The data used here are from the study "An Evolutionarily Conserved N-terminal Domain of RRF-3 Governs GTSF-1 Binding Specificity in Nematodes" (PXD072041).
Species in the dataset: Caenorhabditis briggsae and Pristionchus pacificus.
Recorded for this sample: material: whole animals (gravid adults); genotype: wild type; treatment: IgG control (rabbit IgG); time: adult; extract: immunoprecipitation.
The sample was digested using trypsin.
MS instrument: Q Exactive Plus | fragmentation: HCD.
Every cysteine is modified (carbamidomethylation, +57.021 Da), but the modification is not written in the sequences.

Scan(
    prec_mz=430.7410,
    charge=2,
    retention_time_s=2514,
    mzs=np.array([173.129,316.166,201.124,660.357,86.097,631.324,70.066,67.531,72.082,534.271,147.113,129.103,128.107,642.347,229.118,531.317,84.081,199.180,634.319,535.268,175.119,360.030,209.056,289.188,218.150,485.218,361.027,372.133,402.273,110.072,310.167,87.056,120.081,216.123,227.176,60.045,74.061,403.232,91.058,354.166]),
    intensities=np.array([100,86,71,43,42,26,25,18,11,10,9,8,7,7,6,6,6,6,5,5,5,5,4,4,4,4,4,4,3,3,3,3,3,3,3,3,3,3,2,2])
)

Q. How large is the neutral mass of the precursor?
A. Using (m/z − 1.00728) × 2, the mass is 859.467 Da.

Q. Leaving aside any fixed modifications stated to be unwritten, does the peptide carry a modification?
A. No reportable modification.

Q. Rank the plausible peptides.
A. SIEELAAK - near certain, 99%

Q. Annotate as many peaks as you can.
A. [(147.113, "y1"), (218.150, "y2"), (289.188, "y3"), (402.273, "y4"), (531.317, "y5"), (660.357, "y6"), (201.124, "b2"), (129.103, "y1-H2O"), (642.347, "y6-H2O"), (60.045, "a1"), (173.129, "a2"), (84.081, "imm(K-NH3)"), (86.097, "imm(L/I)")]

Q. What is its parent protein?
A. Ste24 endopeptidase (WBGene00117223, A0A2A6BRW3, Pristionchus pacificus), residues 866 to 873 (shared; other genes: 1).

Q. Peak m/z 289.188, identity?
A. m/z 289.188 is labelled y3, which refers to the last 3 residues (AAK), charge 1+.